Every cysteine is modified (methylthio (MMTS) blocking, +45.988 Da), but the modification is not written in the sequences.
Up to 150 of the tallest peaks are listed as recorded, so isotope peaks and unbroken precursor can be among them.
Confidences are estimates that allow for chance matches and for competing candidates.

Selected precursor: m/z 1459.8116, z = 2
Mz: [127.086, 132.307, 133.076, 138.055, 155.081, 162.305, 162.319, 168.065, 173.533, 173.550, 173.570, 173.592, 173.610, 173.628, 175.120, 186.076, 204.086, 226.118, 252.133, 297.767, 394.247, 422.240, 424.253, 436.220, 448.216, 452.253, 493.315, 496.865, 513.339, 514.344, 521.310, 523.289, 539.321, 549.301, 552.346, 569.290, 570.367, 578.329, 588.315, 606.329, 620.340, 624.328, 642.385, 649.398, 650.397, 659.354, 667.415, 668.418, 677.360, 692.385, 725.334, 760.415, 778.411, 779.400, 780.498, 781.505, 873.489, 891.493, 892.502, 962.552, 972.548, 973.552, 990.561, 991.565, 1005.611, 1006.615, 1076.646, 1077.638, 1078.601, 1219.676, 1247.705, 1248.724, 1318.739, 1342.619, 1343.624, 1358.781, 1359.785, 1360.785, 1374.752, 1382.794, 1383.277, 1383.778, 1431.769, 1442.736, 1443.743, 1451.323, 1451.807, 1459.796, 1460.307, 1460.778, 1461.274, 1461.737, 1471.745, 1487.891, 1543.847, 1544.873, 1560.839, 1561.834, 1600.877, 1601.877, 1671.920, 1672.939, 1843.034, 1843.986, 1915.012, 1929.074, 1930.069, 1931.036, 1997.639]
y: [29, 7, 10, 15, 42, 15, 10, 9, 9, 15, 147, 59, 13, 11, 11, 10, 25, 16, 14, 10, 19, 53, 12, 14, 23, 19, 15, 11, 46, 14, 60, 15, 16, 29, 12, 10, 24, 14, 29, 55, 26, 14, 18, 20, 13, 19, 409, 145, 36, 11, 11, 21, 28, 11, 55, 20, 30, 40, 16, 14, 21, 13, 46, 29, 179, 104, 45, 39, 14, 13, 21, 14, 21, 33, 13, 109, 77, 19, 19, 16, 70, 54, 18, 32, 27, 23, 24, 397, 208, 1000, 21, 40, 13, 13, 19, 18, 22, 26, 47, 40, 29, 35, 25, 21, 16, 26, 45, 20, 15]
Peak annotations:
a2	127.086
b2	155.081
internal GAP	226.118
b3	252.133
internal PGPGL	422.240
b5	436.220
internal PPSGI	452.253
y5	513.339
y5 isotope	514.344
internal PGPGLV	521.310
internal PPSGIA	523.289
internal PPPSGI	549.301
y6	570.367
a7	578.329
b7-H2O	588.315
b7	606.329
b8-H2O	659.354
y7	667.415
y7 isotope	668.418
b8	677.360
b9	778.411
y8	780.498
y8 isotope	781.505
b10-H2O	873.489
b10	891.493
b10 isotope	892.502
b11-H2O	972.548
b11-H2O isotope	973.552
b11	990.561
b11 isotope	991.565
y11	1005.611
y11 isotope	1006.615
y12	1076.646
b14	1247.705
b15	1318.739
y15	1358.781
y15 isotope	1359.785
y15 2nd isotope	1360.785
y18	1543.847
b19	1560.839
b19 isotope	1561.834
y19	1600.877
y19 isotope	1601.877
y20	1671.920
y23	1929.074
y23 isotope	1930.069
Peptide matches:
#1 GPPPSGIATLVSGIAGGGAPGQAPGALPGPGLVK: very strong
Molecular formula: C131H216N36O39 | Explained intensity: 43% | Protein match: Dynactin subunit 1 (Dctn1, E9Q586) | Location: 1013-1046 | Protein's organism: Mus musculus | Order taken from the database: G1-P2, P4-S5, G6-I7, S12-I14, G17-A19, P20-Q22, P24-A26, P30-K34

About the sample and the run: The sample derives from Mus musculus. Conditions of this sample: material: lacrimal gland; strain: NOR/LtJ (NOD-derived); health: Sjögren's disease model (dry eye); time: 38 weeks of age; extract: urea lysate, S-Trap tryptic digest. Protein cleavage by trypsin. Fragmentation: HCD; instrument: Orbitrap Fusion ETD.